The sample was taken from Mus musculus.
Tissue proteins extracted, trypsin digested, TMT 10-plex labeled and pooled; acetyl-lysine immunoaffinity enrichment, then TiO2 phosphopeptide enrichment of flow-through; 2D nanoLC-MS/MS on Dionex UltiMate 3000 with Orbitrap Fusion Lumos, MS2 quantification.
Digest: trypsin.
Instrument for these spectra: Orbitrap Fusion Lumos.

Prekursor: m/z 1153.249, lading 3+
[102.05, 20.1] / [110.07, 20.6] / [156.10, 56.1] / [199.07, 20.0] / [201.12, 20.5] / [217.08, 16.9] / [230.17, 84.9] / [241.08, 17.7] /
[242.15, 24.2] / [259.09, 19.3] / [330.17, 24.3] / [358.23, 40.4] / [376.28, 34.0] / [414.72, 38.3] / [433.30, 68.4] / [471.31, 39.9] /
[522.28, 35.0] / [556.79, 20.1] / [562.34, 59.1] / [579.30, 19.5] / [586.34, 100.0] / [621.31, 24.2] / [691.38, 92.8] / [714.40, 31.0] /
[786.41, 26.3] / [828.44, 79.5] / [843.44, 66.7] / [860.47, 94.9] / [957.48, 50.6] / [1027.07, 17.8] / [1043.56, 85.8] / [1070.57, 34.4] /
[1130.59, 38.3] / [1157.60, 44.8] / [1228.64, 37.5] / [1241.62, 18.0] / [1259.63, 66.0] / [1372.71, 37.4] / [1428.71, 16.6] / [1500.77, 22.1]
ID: (tmt)-QIDQEK(lac)SELQASLEEAEASLEHEEGK(tmt)
Confidence: 0.75
Alternative assignments: another sequence or form - 0.25
Interpreted peaks:
y1	376.28
y2	433.30
y3	562.34
y4	691.38
y5	828.44
y5²⁺	414.72
y6	957.48
y7	1070.57
y8	1157.60
y8²⁺	579.30
y9	1228.64
y11	1428.71
b1	358.23
b2	471.31
b3	586.34
b4	714.40
b5	843.44
b6	1043.56
b6²⁺	522.28
b7	1130.59
b8	1259.63
b9	1372.71
b10	1500.77
b11²⁺	786.41
b7-H2O²⁺	556.79
b8-H2O	1241.62
b8-H2O²⁺	621.31
internal-SE-H2O	199.07
internal-SL	201.12
internal-SE	217.08
internal-EE-H2O	241.08
internal-LQ	242.15
internal-EE	259.09
internal-EK(lac)	330.17
Imm-E	102.05
Imm-H	110.07
intact tag	230.17